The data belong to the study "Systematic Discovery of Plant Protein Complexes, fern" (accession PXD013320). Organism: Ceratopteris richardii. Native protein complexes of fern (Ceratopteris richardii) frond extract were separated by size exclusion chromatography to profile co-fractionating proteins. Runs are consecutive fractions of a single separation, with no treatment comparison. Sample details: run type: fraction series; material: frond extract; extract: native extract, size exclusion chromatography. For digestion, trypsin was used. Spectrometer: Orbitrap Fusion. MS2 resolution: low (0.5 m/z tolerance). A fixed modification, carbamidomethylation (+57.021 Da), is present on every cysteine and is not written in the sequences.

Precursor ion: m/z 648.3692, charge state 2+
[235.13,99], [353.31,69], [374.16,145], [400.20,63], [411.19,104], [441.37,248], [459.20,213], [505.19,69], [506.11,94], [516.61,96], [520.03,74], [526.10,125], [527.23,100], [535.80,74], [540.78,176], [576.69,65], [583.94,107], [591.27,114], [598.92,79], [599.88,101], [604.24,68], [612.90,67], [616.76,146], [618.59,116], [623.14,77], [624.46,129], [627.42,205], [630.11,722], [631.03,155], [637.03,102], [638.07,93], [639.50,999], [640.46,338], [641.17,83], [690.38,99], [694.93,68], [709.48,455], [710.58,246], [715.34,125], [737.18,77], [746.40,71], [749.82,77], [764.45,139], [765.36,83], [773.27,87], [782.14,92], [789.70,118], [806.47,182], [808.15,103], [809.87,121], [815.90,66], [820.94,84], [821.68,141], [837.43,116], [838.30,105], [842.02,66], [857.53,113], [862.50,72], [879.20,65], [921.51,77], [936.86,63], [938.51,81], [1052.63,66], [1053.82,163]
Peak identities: y3 400.20 | b4 459.20 | y10²⁺ 583.94 | precursor-H2O²⁺ 639.50 | y6 709.48 | y6 iso1 710.58 | y7 837.43 | y8-NH3 921.51 | y8 938.51 | b9 1052.63
Possible sequences:
1. (+42.01)-SDLTQPLVRPK | secure
Precursor error: -0.5 ppm; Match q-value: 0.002; Protein match: Delta(24)-sterol reductase (KP509_26G014100, A0A8T2RIK9); Residues: 2-12; Taxon: Ceratopteris richardii; Measured neutral mass: 1294.724 Da; Order not fixed by the main ion series: D2-L3, P6-V8, P10-K11